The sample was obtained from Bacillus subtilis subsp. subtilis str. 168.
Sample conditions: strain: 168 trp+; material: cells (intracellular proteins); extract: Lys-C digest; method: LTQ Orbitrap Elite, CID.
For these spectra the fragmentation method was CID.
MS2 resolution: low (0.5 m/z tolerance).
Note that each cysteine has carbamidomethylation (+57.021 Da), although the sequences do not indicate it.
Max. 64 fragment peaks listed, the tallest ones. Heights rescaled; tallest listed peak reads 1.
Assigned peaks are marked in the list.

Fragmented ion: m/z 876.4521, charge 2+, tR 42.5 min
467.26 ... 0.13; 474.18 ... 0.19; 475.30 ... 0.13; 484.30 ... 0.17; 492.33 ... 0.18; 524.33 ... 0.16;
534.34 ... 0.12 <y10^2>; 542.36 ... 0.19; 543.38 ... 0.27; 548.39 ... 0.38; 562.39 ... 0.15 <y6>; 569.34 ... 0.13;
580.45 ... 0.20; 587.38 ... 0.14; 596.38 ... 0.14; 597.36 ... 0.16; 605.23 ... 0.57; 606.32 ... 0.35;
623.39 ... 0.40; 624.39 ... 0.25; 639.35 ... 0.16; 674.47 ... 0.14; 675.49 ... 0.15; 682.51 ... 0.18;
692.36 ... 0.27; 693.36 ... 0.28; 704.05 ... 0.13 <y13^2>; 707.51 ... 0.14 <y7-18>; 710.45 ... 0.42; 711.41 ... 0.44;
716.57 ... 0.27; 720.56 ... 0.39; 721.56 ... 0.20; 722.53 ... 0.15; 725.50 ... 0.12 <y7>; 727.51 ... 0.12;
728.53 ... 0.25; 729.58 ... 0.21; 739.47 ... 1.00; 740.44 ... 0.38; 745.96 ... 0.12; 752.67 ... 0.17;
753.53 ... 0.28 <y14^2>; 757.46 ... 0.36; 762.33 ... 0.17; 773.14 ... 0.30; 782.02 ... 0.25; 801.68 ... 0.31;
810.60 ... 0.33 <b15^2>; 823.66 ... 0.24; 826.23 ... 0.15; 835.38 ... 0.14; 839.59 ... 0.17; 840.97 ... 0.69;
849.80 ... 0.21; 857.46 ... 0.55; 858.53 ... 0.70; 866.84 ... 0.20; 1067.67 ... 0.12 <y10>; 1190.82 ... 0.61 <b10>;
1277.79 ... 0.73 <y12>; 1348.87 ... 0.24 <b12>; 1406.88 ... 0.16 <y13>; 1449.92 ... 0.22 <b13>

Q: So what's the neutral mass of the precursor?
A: Applying (m/z − 1.00728) × 2 yields 1750.890 Da.

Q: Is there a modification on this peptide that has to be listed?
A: No modification to report.

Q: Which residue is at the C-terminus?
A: N, asparagine.

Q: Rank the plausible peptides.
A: FVVEPLERGYGTTLGN (confidence 0.99)